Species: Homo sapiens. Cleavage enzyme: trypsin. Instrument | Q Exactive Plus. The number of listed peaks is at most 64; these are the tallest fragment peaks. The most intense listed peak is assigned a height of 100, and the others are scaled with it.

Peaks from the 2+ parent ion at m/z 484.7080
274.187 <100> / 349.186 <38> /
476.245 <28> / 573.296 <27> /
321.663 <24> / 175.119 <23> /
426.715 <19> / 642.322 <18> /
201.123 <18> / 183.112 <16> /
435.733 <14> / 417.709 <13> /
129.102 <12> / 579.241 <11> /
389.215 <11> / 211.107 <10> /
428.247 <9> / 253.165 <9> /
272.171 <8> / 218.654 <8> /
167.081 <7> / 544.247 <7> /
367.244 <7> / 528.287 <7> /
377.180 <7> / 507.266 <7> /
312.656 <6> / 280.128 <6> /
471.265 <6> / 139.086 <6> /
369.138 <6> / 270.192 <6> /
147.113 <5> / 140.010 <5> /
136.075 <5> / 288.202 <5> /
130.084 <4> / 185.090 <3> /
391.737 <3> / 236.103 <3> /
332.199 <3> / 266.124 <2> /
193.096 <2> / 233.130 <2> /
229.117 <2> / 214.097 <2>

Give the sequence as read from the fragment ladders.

The neutral mass of the precursor (m/z 484.7080, 2+) is 967.401 Da.

The y-ion series, read from the C-terminus, with a start of 19.018 (water plus a proton):
y1 175.119: +156.101 = R
y2 274.187: +99.068 = V
y3 389.215: +115.028 = D
y4 476.245: +87.030 = S
y5 573.296: +97.051 = P
Going from the last y ion to the whole peptide (MH+): 395.11 = an unassigned stretch

Sequence with mass gaps: (395.11 Da)PSDVR.

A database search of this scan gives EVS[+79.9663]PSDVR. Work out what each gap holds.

- EVS[+79.9663]: calculated 395.109, observed 395.11
Total: 967.401 Da calculated, 967.401 Da from the precursor.

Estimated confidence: near certain, 99%
Labelled peaks: int PS-H2O = 167.081, y1 = 175.119, int PS = 185.090, a2 = 201.123, b2-H2O = 211.107, b2 = 229.117, y2 = 274.187, y6-H3PO4 2+ = 321.663, y3 = 389.215, y4 = 476.245, y5 = 573.296, y6-H3PO4 = 642.322